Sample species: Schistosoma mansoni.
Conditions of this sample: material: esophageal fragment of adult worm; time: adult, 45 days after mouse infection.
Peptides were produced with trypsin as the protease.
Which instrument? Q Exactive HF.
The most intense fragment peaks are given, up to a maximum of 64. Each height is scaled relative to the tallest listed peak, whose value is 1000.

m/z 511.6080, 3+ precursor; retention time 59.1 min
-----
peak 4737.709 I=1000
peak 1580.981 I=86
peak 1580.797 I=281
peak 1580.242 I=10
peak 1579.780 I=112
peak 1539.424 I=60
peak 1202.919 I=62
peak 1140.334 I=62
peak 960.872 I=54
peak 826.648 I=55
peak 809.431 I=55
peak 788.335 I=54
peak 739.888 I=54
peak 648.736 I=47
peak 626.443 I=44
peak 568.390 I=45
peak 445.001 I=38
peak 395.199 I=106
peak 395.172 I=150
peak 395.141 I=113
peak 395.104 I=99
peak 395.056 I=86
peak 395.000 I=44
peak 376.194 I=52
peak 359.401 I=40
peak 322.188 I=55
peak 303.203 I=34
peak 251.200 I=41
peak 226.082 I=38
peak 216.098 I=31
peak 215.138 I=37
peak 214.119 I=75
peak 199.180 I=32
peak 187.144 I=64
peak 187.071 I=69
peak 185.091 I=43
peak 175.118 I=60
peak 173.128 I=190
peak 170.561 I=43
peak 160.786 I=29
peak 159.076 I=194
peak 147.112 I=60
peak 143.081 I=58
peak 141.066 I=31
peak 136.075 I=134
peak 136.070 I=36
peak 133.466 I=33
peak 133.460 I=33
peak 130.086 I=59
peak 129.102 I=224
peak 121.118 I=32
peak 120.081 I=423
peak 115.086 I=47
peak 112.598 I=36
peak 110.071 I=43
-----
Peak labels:
- y1, 175.118
- y3, 376.194
- b2, 143.081
- b3, 214.119
- a2, 115.086
- immonium F, 120.081
Proposed sequence: AAAAAAAAAGSFLLSNR, probability 0.50